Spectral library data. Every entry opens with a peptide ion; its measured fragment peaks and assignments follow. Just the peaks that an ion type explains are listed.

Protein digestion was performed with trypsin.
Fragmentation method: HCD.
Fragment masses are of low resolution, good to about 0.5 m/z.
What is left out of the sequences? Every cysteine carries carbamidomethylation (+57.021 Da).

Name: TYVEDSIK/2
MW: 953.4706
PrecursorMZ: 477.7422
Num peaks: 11
129.16 18 y1-H2O
136.13 43 immonium Y
147.15 25 y1
237.14 100 a2
260.19 15 y2
265.12 11 b2
347.24 13 y3
462.30 8 y4
591.34 11 y5
690.51 30 y6
691.48 15 y6 isotope
Reliability: 0.99

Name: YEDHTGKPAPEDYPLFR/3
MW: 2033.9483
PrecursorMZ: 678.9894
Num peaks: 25
175.13 24 y1
265.16 24 a2
322.28 9 y2
465.04 13 b8²⁺
518.80 18 y8²⁺
532.45 76 y4
533.43 29 y4 isotope
545.27 20 b4
646.38 9 b5
695.54 100 y5
696.56 47 y5 isotope
703.34 11 b6
810.53 62 y6
811.53 38 y6 isotope
814.41 9 y14²⁺ or b7-NH3
831.45 12 b7
921.61 14 y7-H2O
939.63 49 y7
940.59 34 y7 isotope
999.64 22 b9
1000.55 9 b9 isotope
1036.68 76 y8
1037.68 51 y8 isotope
1204.78 45 y10
1205.81 36 y10 isotope
Reliability: 0.99

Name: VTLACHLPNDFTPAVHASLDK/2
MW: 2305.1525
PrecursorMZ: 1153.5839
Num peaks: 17
262.19 21 y2
462.34 34 y4
533.32 39 y5
654.40 32 a6
664.33 21 b6-H2O
670.45 49 y6
682.45 85 b6
767.54 52 a7
769.59 27 y7
795.61 71 b7
796.50 23 b7 isotope
937.65 97 y9
1038.57 22 y10
1512.00 100 y14
1513.00 52 y14 isotope
1625.02 31 y15
1626.10 25 y15 isotope
Reliability: 0.99